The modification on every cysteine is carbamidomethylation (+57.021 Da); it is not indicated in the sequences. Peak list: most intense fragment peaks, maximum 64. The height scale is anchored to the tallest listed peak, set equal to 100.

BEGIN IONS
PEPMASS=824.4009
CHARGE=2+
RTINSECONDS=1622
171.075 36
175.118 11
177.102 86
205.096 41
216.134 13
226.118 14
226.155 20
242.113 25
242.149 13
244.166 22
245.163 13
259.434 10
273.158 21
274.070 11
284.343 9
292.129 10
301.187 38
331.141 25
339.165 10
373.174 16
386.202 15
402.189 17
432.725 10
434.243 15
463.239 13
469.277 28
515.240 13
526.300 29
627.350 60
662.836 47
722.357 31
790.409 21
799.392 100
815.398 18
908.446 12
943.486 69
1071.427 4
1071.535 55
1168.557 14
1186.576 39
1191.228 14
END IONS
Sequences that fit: none found
Observed mass: 1646.787 Da

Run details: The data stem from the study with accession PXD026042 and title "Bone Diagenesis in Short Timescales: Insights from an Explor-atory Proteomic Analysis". The sample originates from Rattus rattus. Exploratory bottom-up proteomics of rat limb bones to see how post-mortem conditions affect bone protein decay over short forensic timescales. Whole carcasses and excised fleshed limbs were exposed on a plastic surface, and defleshed bones were buried in soil. Samples were retrieved at intervals over 28 weeks, with 0-week controls. Bone decalcified in 10% formic acid; the insoluble pellet was extracted with guanidine hydrochloride, buffer-exchanged, reduced, alkylated, trypsin-digested and C18-desalted; nanoLC-MS/MS on a Q Exactive Plus with a top-10 DDA method. Sample conditions: material: limb bone; extract: acid-insoluble guanidine hydrochloride extract. The protease used was trypsin.